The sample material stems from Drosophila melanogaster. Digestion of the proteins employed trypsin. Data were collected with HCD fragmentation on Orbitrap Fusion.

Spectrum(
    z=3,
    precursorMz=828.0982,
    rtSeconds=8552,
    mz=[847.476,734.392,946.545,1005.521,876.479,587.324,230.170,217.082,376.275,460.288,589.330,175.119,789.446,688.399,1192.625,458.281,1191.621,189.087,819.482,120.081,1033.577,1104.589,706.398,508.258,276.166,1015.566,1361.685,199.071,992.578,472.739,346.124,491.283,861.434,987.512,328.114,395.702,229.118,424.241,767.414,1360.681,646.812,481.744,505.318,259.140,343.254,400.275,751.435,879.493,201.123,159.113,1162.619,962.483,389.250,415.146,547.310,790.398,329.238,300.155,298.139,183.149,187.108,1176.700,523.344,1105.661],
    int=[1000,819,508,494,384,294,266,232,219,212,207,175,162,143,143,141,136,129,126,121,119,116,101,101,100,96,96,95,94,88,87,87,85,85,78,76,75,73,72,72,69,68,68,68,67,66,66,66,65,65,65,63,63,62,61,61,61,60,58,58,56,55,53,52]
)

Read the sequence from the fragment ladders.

For precursor m/z 828.0982 and charge 3+: neutral mass 2481.273 Da.

y series read C-terminus first; origin at water plus a proton (19.018):
y1 175.119: +156.101 = R
y2 276.166: +101.047 = T
y3 389.250: +113.084 = L/I
y4 460.288: +71.038 = A
y5 589.330: +129.042 = E
y6 688.399: +99.069 = V
y7 789.446: +101.047 = T
y8 876.479: +87.033 = S
y9 1005.521: +129.042 = E
y10 1104.589: +99.068 = V
y11 1191.621: +87.032 = S
How far from the last y ion to MH+? 1290.66 = a gap (residues unknown)

The b series is read from the N-terminus and starts from a proton (1.007):
b1 343.254: +342.247 = L/I with the terminal +229.16
b2 458.281: +115.027 = D
b3 587.324: +129.043 = E
b4 734.392: +147.068 = F
b5 847.476: +113.084 = L/I
b6 946.545: +99.069 = V
b7 1033.577: +87.032 = S
b8 1162.619: +129.042 = E

Between the cleavages of b 1162.619 and y 1191.621, by the precursor mass: 129.05 = E

Matched to [TMT6plex]-LDEFLVSEESVESTVEALTR, 2481.269 Da calc. Telling L from I takes more than these masses.

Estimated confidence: confident, 99%
Peak identities: 120.08: imm. F, 159.11: internal VS-CO, 175.12: y1, 187.11: internal VS, 189.09: internal ST, 199.07: internal SE-H2O, 201.12: internal TV, 217.08: internal SE, 229.12: internal VE, 230.17: cleaved tag, 259.14: y2-NH3, 276.17: y2, 300.16: internal VEA, 328.11: internal SEE-H2O, 343.25: b1, 346.12: internal SEE, 389.25: y3, 458.28: b2, 460.29: y4, 587.32: b3, 589.33: y5, 688.40: y6, 706.40: a4, 734.39: b4, 789.45: y7, 819.48: a5, 847.48: b5, 876.48: y8, 946.55: b6, 987.51: y9-H2O, 1005.52: y9, 1015.57: b7-H2O, 1033.58: b7, 1104.59: y10, 1162.62: b8, 1191.62: y11, 1192.63: y11+i, 1360.68: b10-H2O, 1361.69: b10-H2O+i